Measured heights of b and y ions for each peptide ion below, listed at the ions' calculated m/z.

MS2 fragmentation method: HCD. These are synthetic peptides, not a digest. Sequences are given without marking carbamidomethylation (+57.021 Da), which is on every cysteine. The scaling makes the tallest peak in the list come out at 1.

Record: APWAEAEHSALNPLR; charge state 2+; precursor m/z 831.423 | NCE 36
169.097;0.40 [b2] 175.119;0.69 [y1] 355.176;0.66 [b3]
385.256;0.40 [y3] 426.214;0.34 [b4] 499.299;0.17 [y4]
555.256;0.27 [b5] 618.820;0.16 [y11++] 683.420;0.19 [y6]
770.452;0.59 [y7] 907.511;1.00 [y8] 1036.553;0.27 [y9]
1107.591;0.94 [y10] 1236.633;0.60 [y11] 1307.670;0.64 [y12]
1493.750;0.37 [y13]

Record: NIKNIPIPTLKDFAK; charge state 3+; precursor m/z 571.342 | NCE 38
147.113;0.54 [y1] 183.113;0.11 [y3++] 218.150;0.10 [y2]
228.134;0.28 [b2] 340.708;0.12 [b6++] 356.229;0.27 [b3]
365.218;0.19 [y3] 460.266;0.26 [y8++] 470.272;0.20 [b4]
480.245;0.18 [y4] 583.356;1.00 [b5] 608.340;0.16 [y5]
721.424;0.12 [y6] 793.493;0.08 [b7] 822.472;0.21 [y7]
919.525;0.74 [y8] 1129.662;0.07 [y10]

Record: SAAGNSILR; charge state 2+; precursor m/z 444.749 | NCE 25
159.076;0.59 [b2] 175.119;0.06 [y1] 230.114;0.12 [b3]
287.135;0.02 [b4] 288.203;0.07 [y2] 301.685;0.03 [y5++]
365.714;0.11 [y7++] 401.178;0.01 [b5] 401.233;0.04 [y8++]
401.287;0.07 [y3] 488.319;0.16 [y4] 602.362;0.15 [y5]
659.383;0.57 [y6] 730.421;1.00 [y7] 801.458;0.02 [y8]

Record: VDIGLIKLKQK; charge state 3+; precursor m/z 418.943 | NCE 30
147.113;0.14 [y1] 215.103;0.25 [b2] 275.171;0.10 [y2]
322.726;0.03 [y5++] 379.268;0.08 [y6++] 385.208;0.01 [b4]
403.266;0.10 [y3] 435.810;0.10 [y7++] 464.321;0.76 [y8++]
516.350;0.16 [y4] 520.863;0.66 [y9++] 578.377;1.00 [y10++]
644.445;0.28 [y5] 757.529;0.24 [y6] 870.614;0.05 [y7]
927.635;0.23 [y8]

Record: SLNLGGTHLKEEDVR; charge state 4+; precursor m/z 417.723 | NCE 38
175.119;0.22 [y1] 201.123;0.09 [b2] 274.187;1.00 [y2]
315.166;0.01 [b3] 388.201;0.01 [y6++] 389.214;0.06 [y3]
513.272;0.06 [y8++] 518.257;0.08 [y4] 592.307;0.02 [y10++]
620.818;0.08 [y11++] 647.299;0.16 [y5] 677.360;0.01 [y12++]
775.394;0.22 [y6] 888.479;0.15 [y7] 1025.537;0.02 [y8]

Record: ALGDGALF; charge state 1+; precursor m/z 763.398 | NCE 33
166.086;0.07 [y1] 185.128;0.38 [b2] 242.150;0.44 [b3]
279.170;0.40 [y2] 357.177;0.49 [b4] 414.198;0.63 [b5]
485.235;1.00 [b6] 579.277;0.06 [y6] 598.320;0.13 [b7]

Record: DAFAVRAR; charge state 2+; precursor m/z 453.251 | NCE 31
175.119;0.20 [y1] 187.071;0.14 [b2] 246.156;0.06 [y2]
251.166;0.02 [y4++] 286.685;0.05 [y5++] 334.140;0.12 [b3]
360.219;0.19 [y6++] 395.738;1.00 [y7++] 402.257;0.03 [y3]
405.177;0.05 [b4] 501.326;0.05 [y4] 572.363;0.11 [y5]
660.346;0.06 [b6] 719.431;0.04 [y6] 731.383;0.03 [b7]

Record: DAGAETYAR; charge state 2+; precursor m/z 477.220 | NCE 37
175.119;0.41 [y1] 187.071;0.70 [b2] 244.093;0.61 [b3]
246.156;0.13 [y2] 315.130;0.05 [b4] 409.219;0.22 [y3]
510.267;0.66 [y4] 639.310;0.68 [y5] 710.347;0.26 [y6]
767.368;1.00 [y7]

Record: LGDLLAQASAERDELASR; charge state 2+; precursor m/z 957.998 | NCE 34
171.113;0.04 [b2] 175.119;0.44 [y1] 262.151;0.08 [y2]
286.140;0.60 [b3] 333.188;0.10 [y3] 399.224;0.28 [b4]
446.272;0.25 [y4] 512.308;0.08 [b5] 567.281;0.04 [y10++]
575.315;0.38 [y5] 583.345;0.05 [b6] 666.829;0.04 [y12++]
690.342;0.12 [y6] 702.347;0.10 [y13++] 711.404;0.05 [b7]
758.889;0.07 [y14++] 815.431;1.00 [y15++] 846.443;0.07 [y7]
872.945;0.08 [y16++] 1340.680;0.22 [b13] 1403.687;0.03 [y13]
1469.723;0.07 [b14] 1740.876;0.07 [b17]